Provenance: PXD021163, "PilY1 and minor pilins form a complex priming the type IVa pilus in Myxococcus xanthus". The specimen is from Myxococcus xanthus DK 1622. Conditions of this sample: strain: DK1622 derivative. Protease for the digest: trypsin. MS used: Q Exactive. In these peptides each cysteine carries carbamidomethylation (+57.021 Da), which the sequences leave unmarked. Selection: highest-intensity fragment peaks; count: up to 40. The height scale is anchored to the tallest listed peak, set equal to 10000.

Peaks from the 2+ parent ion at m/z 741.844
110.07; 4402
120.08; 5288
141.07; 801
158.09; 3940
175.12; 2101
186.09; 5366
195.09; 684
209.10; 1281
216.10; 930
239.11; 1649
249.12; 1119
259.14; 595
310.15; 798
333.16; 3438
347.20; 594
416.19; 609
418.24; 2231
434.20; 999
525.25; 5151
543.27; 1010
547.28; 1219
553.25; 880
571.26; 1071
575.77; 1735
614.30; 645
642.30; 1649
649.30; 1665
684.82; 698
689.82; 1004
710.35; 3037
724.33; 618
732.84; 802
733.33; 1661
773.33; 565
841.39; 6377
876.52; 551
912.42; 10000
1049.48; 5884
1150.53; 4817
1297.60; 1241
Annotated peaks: imm H (110.07), imm F (120.08), a2 (158.09), y1 (175.12), b2 (186.09), HA internal (209.10), TH internal (239.11), FT internal (249.12), y2-NH3 (259.14), THA internal (310.15), b3 (333.16), y3 (347.20), b4-H2O (416.19), y4 (418.24), b4 (434.20), y9 2+ (525.25), a5 (543.27), y5 (547.28), b5-H2O (553.25), b5 (571.26), y10 2+ (575.77), a6 (614.30), b6 (642.30), y11 2+ (649.30), y12 2+ (684.82), y6 (710.35), precursor-H2O 2+ (732.84), precursor-NH3 2+ (733.33), b7 (773.33), y7 (841.39), y8 (912.42), y9 (1049.48), y10 (1150.53), y11 (1297.60)
Ranked matches:
1. NAFTHAMYEAATR: 99%
PTMs: none; Theoretical neutral mass: 1481.6721 Da; From protein: Enoyl-CoA hydratase/isomerase family protein (MXAN_7157, Q1CWF3); Residues: 25-37; Organism: Myxococcus xanthus